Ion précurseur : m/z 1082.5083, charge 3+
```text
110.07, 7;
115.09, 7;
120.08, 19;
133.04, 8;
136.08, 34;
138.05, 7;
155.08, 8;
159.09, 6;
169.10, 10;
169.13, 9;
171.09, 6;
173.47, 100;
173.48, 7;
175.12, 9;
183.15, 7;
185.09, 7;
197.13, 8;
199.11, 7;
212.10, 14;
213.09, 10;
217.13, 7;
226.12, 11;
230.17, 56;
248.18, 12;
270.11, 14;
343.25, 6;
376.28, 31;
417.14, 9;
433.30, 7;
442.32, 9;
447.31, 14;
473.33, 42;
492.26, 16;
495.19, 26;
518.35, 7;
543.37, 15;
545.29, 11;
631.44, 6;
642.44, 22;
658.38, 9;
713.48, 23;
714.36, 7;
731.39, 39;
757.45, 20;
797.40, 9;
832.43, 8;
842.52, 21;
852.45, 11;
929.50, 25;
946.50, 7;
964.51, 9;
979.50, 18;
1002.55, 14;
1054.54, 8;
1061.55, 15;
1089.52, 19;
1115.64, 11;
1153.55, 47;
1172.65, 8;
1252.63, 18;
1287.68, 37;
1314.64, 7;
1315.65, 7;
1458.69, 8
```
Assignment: [TMT6plex]-LVTVAEC[Carbamidomethyl]LGDPDGM[Oxidation]YQVGN[Deamidated]FTPAAGPYR isolated at M+1 0.45; or [TMT6plex]-LVTVAEC[Carbamidomethyl]LGDPDGM[Oxidation]YQ[Deamidated]VGN[Deamidated]FTPAAGPYR 0.35; or [TMT6plex]-LVTVAEC[Carbamidomethyl]LGDPDGM[Oxidation]YQ[Deamidated]VGNFTPAAGPYR isolated at M+1 0.05; or another sequence or form 0.15
A deamidated peptide is hard to tell from a heavier isotope of the unmodified one.
Taxon: Chaetomium thermophilum
Explained peaks for the first candidate: immonium F (120.08), immonium C(cam) (133.04), immonium Y (136.08), y1 (175.12), internal AGP (226.12), tag ion (230.17), internal GDP (270.11), b1 (343.25), internal PDGM[Oxidation] (417.14), b2 (442.32), y4 (492.26), b3 (543.37), b4 (642.44), b5 (713.48), y7-NH3 (714.36), y7 (731.39), y8 (832.43), b6 (842.52), y9 (979.50), b7 (1002.55), b8 (1115.64), b9 (1172.65), b10 (1287.68)

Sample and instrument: Sample origin: Thermochaetoides thermophila. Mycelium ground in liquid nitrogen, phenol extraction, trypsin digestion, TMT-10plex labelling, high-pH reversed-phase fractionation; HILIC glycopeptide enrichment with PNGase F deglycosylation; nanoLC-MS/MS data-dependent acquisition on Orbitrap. Recorded for this sample: strain: CGMCC 3.17990; material: mycelium; medium: CCM medium; time: 3 days growth; temperature: 30, 50 and 55 °C mixed in one TMT set; fraction: 2. The sample was digested using trypsin. Fragmentation by HCD; spectra measured on Q Exactive Plus.